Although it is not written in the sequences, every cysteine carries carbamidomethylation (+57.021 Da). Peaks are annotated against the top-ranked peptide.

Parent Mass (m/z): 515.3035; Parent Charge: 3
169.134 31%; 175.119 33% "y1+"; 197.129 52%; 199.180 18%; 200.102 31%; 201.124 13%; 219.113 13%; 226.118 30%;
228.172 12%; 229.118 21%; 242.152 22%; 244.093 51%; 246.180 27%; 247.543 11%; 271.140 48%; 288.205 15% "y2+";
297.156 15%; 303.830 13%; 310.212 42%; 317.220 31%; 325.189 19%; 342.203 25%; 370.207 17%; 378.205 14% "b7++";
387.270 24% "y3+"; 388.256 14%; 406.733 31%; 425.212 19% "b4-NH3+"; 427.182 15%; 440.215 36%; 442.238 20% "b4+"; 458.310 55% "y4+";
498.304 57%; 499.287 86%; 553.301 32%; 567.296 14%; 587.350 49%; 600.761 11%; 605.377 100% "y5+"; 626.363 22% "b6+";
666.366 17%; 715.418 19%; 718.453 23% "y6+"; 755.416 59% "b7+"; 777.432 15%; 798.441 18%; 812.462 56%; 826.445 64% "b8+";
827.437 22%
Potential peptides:
* DRGIIAEAIFAVLR	99%
PTMs: none | Error: +0.3 ppm | Intensity explained: 30% | Observed mass: 1542.889 Da

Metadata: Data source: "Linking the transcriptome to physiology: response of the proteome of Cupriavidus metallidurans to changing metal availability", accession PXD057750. The analysed material came from Cupriavidus metallidurans CH34. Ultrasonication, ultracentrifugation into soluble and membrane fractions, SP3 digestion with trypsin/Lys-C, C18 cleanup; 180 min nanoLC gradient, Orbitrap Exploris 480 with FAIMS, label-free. The protease here was trypsin. Instrument: Orbitrap Exploris 480 (fragmentation by HCD).